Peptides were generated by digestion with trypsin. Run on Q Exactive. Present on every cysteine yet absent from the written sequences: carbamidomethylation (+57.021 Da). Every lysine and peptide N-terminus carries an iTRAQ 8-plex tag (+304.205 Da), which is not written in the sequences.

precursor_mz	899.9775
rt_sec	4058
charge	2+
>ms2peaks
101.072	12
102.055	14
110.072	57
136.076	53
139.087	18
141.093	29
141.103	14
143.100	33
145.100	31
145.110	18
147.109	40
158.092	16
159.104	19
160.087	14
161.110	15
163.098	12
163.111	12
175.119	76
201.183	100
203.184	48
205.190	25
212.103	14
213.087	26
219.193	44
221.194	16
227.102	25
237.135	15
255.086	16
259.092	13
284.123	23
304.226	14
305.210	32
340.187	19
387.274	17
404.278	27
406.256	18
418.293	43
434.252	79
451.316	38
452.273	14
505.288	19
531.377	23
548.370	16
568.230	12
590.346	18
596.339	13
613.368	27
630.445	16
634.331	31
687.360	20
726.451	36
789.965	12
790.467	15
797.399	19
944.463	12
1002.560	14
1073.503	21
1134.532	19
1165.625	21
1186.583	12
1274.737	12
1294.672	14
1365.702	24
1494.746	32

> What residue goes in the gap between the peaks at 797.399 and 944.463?
The spacing comes out at 147.064. That corresponds to phenylalanine (F), residue mass 147.068.

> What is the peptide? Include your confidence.
EAEYFELPELVR (99%)

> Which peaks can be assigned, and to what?
mz,ion
175.119,y1+
387.274,y3+
613.368,y5+
726.451,y6+
1002.560,y8+
1165.625,y9+
1294.672,y10+
1365.702,y11+
434.252,b1+
505.288,b2+
634.331,b3+
797.399,b4+
944.463,b5+
1073.503,b6+
1186.583,b7+
158.092,y1-NH3+
596.339,y5-NH3+
406.256,a1+
340.187,ELP internal
102.055,E immonium
136.076,Y immonium
305.210,tag ion

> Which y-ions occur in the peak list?
y1, y3, y5, y6, y8, y9, y10 and y11.

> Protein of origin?
BTB/POZ domain-containing protein KCTD12 (KCTD12, Q96CX2), residues 116 to 127.